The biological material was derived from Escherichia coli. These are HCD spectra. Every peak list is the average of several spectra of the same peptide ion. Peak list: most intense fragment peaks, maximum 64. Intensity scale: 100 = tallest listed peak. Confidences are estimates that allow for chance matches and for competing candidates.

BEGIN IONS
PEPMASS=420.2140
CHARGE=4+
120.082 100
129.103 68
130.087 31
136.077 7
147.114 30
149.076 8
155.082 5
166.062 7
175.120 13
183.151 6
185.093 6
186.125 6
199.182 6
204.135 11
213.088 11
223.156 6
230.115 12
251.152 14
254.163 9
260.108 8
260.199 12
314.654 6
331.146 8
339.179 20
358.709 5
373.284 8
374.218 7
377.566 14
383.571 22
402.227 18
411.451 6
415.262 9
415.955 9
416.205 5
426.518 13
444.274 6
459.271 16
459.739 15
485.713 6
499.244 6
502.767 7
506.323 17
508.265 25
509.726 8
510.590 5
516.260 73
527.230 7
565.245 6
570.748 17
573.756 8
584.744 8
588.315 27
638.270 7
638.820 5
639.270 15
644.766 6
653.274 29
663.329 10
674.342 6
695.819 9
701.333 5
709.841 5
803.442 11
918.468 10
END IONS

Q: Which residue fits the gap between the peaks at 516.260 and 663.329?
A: The interval measures 147.069 and matches phenylalanine (F), residue mass 147.068.

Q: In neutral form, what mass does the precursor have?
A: 1676.827 Da = 4 × (m/z − 1.00728).

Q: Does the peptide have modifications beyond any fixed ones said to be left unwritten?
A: None to report.

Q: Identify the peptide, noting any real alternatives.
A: RPFDFPDSKEGQVR
Match probability: 99%

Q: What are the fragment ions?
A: 175.120 = y(1) +R; 459.271 = y(4) +GQV; 588.315 = y(5) +E; 358.709 = y(6)^2 +K; 803.442 = y(7) +S; 402.227 = y(7)^2; 918.468 = y(8) +D; 459.739 = y(8)^2; 508.265 = y(9)^2 +P; 339.179 = y(9)^3; 254.163 = b(2) +RP; 516.260 = b(4) +FD; 663.329 = b(5) +F; 185.093 = int PD-CO; 213.088 = int PD; 120.082 = F immonium